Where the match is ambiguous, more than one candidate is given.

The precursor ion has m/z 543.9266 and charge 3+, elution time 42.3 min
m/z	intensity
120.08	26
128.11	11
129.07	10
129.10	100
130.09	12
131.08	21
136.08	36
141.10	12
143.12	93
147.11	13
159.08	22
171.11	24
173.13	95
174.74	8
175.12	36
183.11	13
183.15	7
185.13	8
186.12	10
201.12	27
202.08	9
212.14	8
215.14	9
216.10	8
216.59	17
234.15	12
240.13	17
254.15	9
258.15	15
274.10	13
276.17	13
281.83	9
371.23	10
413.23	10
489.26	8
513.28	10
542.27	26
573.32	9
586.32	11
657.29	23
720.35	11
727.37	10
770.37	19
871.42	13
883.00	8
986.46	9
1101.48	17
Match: GISISADDTLDEHTR (confidence 99%)
Elemental formula: C66H108N20O28
Monoisotopic mass: 1628.7642 Da
Intensity explained: 37%
Bond coverage: 12 of 14
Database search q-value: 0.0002
Observed mass: 1628.758 Da
Fragment annotation:
120.08	26	?
128.11	11	?
129.07	10	?
129.10	100	?
130.09	12	?
131.08	21	?
136.08	36	?
141.10	12	?
143.12	93	a2
147.11	13	?
159.08	22	?
171.11	24	b2
173.13	95	?
174.74	8	?
175.12	36	y1
183.11	13	?
183.15	7	?
185.13	8	?
186.12	10	?
201.12	27	?
202.08	9	?
212.14	8	?
215.14	9	?
216.10	8	?
216.59	17	?
234.15	12	?
240.13	17	b3-H2O
254.15	9	?
258.15	15	b3
274.10	13	int(SAD)
276.17	13	y2
281.83	9	?
371.23	10	b4
413.23	10	y3
489.26	8	?
513.28	10	?
542.27	26	y4
573.32	9	?
586.32	11	?
657.29	23	y5
720.35	11	?
727.37	10	?
770.37	19	y6
871.42	13	y7
883.00	8	?
986.46	9	y8
1101.48	17	y9

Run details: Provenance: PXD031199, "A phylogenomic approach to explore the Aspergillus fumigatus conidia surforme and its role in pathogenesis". Sample details: material: conidial surface peptides (trypsin shaving); medium: potato dextrose agar. The peptides result from digestion with trypsin. The instrument in this experiment was Q Exactive HF.